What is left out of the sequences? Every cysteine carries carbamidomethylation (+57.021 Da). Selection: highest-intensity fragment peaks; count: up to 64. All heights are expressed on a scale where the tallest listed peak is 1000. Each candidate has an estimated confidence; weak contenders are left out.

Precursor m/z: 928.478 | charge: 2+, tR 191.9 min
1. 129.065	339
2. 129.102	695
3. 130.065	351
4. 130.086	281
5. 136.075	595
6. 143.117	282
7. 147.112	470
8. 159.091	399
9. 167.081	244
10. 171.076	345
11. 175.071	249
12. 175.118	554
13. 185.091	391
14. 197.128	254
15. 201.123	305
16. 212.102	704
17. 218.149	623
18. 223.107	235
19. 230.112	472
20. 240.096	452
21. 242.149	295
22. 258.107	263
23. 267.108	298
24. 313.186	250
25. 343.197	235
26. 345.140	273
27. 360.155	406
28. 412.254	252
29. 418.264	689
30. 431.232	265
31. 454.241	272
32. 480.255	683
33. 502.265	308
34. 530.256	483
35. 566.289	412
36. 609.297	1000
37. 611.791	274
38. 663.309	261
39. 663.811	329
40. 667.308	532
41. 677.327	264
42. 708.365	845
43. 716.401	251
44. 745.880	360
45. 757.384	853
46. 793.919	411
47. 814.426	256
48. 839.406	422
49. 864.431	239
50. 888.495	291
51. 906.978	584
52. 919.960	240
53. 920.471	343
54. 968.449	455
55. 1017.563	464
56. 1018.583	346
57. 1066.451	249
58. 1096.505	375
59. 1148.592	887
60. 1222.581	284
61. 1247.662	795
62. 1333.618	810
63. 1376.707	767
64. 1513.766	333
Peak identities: 129.102 y1-H2O, 130.086 y1-NH3, 147.112 y1, 201.123 y2-NH3, 212.102 b2-H2O, 218.149 y2, 230.112 b2, 240.096 EQ-H2O internal, 258.107 EQ internal, 267.108 HE internal, 343.197 b3, 360.155 EVM internal, 418.264 y4, 480.255 b4, 566.289 y10-NH3^2, 609.297 b5, 663.309 b11^2, 663.811 b11^2 isotope, 708.365 b6, 757.384 y13^2, 839.406 b7, 919.960 p-NH3^2, 968.449 b8, 1017.563 y9, 1096.505 b9, 1148.592 y10, 1247.662 y11, 1376.707 y12, 1513.766 y13
Sequence: [Carbamyl]-SVLHEVMEQQTLSIAK - 99%
Mods: carbamylation on the N-terminus | Matched intensity: 55% | Backbone bonds with an ion: 12 of 15 | Protein: DNA replication licensing factor MCM4 (MCM4, P33991) | Position in protein: 585-600 | Order taken from the database: S1-V2, Q10-T11, S13-I14

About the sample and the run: The biological source of the sample is Homo sapiens. Experimental condition: material: glioblastoma cell line cells. Fragmented using HCD.